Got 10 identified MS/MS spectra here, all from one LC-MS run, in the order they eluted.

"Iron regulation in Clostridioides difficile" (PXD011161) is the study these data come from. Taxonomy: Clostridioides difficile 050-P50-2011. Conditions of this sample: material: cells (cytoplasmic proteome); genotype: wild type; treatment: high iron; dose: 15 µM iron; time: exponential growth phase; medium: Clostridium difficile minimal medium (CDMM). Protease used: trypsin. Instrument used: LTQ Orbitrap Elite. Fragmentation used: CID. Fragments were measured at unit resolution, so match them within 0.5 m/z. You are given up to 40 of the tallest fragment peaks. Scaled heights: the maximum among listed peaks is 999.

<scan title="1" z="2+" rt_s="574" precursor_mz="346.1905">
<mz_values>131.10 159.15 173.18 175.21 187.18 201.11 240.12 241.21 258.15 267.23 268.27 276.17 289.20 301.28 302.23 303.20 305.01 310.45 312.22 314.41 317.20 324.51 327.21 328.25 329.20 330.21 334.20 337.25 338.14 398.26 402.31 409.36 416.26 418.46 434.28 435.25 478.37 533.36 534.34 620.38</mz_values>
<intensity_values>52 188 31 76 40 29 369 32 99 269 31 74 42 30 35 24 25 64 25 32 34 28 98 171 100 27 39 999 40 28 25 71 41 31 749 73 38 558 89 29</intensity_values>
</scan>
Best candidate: ASVSATR (prob. 0.99)
Backbone bonds with an ion: 5 of 6
Assigned peaks: [(175.21, "y1"), (276.17, "y2"), (434.28, "y4"), (533.36, "y5"), (267.23, "y5(2+)"), (620.38, "y6"), (159.15, "b2"), (258.15, "b3"), (240.12, "b3-H2O"), (327.21, "b4-H2O"), (398.26, "b5-H2O"), (131.10, "a2"), (317.20, "a4"), (337.25, "precursor-H2O(2+)"), (435.25, "y4 13C"), (534.34, "y5 13C")]

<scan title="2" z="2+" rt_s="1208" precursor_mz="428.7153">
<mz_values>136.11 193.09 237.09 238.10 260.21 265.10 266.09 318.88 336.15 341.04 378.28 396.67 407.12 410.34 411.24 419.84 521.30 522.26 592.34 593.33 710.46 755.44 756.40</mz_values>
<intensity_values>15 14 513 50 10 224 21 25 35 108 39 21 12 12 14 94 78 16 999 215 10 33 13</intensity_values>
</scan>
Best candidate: TYANM(ox)IK (prob. 0.99)
Backbone bonds with an ion: 4 of 6
Assigned peaks: [(260.21, "y2"), (521.30, "y4"), (592.34, "y5"), (755.44, "y6"), (378.28, "y6(2+)"), (265.10, "b2"), (336.15, "b3"), (237.09, "a2"), (419.84, "precursor-H2O(2+)"), (136.11, "immonium Y"), (522.26, "y4 13C"), (593.33, "y5 13C"), (756.40, "y6 13C")]

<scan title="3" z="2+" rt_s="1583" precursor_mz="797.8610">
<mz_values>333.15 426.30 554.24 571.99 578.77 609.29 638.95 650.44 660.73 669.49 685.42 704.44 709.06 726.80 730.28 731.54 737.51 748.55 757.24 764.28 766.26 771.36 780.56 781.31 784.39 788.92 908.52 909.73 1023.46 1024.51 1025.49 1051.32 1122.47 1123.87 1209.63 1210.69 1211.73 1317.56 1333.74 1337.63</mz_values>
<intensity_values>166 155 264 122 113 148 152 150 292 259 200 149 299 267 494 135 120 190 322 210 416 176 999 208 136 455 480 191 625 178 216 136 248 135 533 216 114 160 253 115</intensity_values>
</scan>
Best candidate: SGIQSVDNGQM(ox)EASR (prob. 0.99)
Backbone bonds with an ion: 9 of 14
Assigned peaks: [(333.15, "y3"), (609.29, "y5"), (737.51, "y6"), (908.52, "y8"), (1023.46, "y9"), (1122.47, "y10"), (1209.63, "y11"), (1337.63, "y12"), (1333.74, "b13"), (554.24, "b6-H2O"), (784.39, "b8-NH3"), (669.49, "b7-H2O or y12(2+)"), (788.92, "precursor-H2O(2+)"), (1024.51, "y9 13C"), (1210.69, "y11 13C")]

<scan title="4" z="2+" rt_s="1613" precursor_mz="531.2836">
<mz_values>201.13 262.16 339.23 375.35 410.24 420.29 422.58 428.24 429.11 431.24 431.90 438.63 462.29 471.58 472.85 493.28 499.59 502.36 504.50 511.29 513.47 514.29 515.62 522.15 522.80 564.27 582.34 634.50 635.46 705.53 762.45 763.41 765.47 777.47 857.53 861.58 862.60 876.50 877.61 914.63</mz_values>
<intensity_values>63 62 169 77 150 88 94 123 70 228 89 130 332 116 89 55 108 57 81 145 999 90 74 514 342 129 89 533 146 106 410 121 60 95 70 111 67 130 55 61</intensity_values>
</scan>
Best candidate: EAVGATASISR (prob. 0.99)
Backbone bonds with an ion: 7 of 10
Assigned peaks: [(262.16, "y2"), (375.35, "y3"), (462.29, "y4"), (634.50, "y6"), (705.53, "y7"), (762.45, "y8"), (861.58, "y9"), (431.24, "y9(2+)"), (201.13, "b2"), (428.24, "b5"), (914.63, "y10-H2O"), (339.23, "b4-H2O"), (410.24, "b5-H2O"), (511.29, "b6-H2O"), (582.34, "b7-H2O"), (522.15, "precursor-H2O(2+)"), (635.46, "y6 13C"), (763.41, "y8 13C"), (862.60, "y9 13C")]

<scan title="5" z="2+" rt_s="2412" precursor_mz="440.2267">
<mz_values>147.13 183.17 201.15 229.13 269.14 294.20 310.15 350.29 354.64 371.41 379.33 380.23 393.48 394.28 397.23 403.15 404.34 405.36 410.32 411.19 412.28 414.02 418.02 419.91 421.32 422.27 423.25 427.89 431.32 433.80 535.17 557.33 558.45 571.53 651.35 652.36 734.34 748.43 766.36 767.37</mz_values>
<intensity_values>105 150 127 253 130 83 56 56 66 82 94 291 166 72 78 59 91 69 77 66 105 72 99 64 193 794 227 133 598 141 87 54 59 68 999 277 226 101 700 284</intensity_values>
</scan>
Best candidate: IDEEVFK (prob. 0.98)
Backbone bonds with an ion: 4 of 6
Assigned peaks: [(147.13, "y1"), (294.20, "y2"), (651.35, "y5"), (766.36, "y6"), (229.13, "b2"), (201.15, "a2"), (431.32, "precursor-H2O(2+)"), (652.36, "y5 13C"), (767.37, "y6 13C")]

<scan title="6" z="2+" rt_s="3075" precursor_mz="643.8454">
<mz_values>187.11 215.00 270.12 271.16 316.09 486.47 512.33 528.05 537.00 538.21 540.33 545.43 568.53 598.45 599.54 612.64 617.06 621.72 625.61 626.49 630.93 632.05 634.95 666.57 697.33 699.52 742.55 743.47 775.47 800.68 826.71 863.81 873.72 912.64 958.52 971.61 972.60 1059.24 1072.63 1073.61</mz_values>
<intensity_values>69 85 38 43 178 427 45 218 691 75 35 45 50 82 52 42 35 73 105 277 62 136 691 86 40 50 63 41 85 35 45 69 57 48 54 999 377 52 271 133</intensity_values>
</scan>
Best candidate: DVTPVTEAVLDK (prob. 0.90)
Backbone bonds with an ion: 5 of 11
Assigned peaks: [(545.43, "y5"), (775.47, "y7"), (971.61, "y9"), (486.47, "y9(2+)"), (1072.63, "y10"), (537.00, "y10(2+)"), (215.00, "b2"), (316.09, "b3"), (512.33, "b5"), (742.55, "b7"), (912.64, "b9"), (528.05, "y10-H2O(2+)"), (187.11, "a2"), (634.95, "precursor-H2O(2+)"), (972.60, "y9 13C"), (1073.61, "y10 13C")]

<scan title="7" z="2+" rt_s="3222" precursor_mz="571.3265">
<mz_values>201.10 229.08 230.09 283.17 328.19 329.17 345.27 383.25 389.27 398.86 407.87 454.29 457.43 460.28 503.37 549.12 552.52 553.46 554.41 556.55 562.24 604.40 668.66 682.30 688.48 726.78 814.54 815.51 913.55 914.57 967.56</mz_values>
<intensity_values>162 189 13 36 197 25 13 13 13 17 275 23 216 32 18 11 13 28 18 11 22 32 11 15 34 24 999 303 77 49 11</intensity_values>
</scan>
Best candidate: DIVPLTENIK (prob. 0.90)
Backbone bonds with an ion: 3 of 9
Assigned peaks: [(604.40, "y5"), (814.54, "y7"), (407.87, "y7(2+)"), (913.55, "y8"), (457.43, "y8(2+)"), (229.08, "b2"), (328.19, "b3"), (201.10, "a2"), (562.24, "precursor-H2O(2+)"), (815.51, "y7 13C"), (914.57, "y8 13C")]

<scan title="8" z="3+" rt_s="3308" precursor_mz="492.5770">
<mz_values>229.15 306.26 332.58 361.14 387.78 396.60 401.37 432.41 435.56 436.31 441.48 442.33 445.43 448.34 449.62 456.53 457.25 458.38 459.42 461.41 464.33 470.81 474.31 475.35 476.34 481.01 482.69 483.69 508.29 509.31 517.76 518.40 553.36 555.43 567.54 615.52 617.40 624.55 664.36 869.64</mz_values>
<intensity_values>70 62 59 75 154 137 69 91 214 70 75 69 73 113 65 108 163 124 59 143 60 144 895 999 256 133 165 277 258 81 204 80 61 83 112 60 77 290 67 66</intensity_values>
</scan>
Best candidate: DLNVLEQGVM(ox)EGR (prob. 0.99)
Backbone bonds with an ion: 9 of 12
Assigned peaks: [(361.14, "y3"), (508.29, "y4"), (664.36, "y6"), (332.58, "y6(2+)"), (396.60, "y7(2+)"), (461.41, "y8(2+)"), (517.76, "y9(2+)"), (567.54, "y10(2+)"), (624.55, "y11(2+)"), (229.15, "b2"), (555.43, "b5"), (435.56, "b8(2+)"), (387.78, "y7-H2O(2+)"), (509.31, "y4 13C")]

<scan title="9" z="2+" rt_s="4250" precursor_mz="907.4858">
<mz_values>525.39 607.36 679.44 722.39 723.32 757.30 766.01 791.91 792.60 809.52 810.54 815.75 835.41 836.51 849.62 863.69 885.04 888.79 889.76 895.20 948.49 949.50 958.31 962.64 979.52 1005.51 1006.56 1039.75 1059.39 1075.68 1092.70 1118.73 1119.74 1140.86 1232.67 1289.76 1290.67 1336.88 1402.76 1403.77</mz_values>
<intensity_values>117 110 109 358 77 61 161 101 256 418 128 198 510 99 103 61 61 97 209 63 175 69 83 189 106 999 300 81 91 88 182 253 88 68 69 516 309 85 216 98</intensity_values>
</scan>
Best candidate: AIVQLGNLGIIDESESR (prob. 0.99)
Backbone bonds with an ion: 12 of 16
Assigned peaks: [(607.36, "y5"), (722.39, "y6"), (835.41, "y7"), (948.49, "y8"), (1005.51, "y9"), (1118.73, "y10"), (1232.67, "y11"), (1289.76, "y12"), (1402.76, "y13"), (766.01, "y14(2+)"), (815.75, "y15(2+)"), (525.39, "b5"), (809.52, "b8"), (979.52, "b10"), (1092.70, "b11"), (1336.88, "b13"), (679.44, "b7-NH3"), (849.62, "b9-NH3"), (962.64, "b10-NH3"), (1075.68, "b11-NH3"), (723.32, "y6 13C"), (810.54, "b8 13C"), (836.51, "y7 13C"), (949.50, "y8 13C"), (1006.56, "y9 13C"), (1119.74, "y10 13C"), (1290.67, "y12 13C"), (1403.77, "y13 13C")]

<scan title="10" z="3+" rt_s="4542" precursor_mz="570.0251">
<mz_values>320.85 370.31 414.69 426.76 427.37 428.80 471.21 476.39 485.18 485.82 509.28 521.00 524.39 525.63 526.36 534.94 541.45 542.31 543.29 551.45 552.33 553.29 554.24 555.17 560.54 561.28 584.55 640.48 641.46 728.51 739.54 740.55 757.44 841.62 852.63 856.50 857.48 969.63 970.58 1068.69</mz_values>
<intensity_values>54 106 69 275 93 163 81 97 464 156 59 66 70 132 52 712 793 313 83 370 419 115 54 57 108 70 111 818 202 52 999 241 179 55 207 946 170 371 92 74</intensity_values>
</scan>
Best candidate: KLSEELGVIVVPIIAK (prob. 0.90)
Backbone bonds with an ion: 6 of 15
Assigned peaks: [(541.45, "y5"), (640.48, "y6"), (320.85, "y6(2+)"), (739.54, "y7"), (852.63, "y8"), (426.76, "y8(2+)"), (561.28, "y11(2+)"), (757.44, "b7"), (856.50, "b8"), (428.80, "b8(2+)"), (969.63, "b9"), (485.18, "b9(2+)"), (1068.69, "b10"), (534.94, "b10(2+)"), (584.55, "b11(2+)"), (524.39, "y5-NH3"), (370.31, "y7(2+) or b7-H2O(2+)"), (476.39, "y9(2+) or b9-H2O(2+)"), (542.31, "y5 13C"), (641.46, "y6 13C"), (740.55, "y7 13C"), (857.48, "b8 13C"), (970.58, "b9 13C")]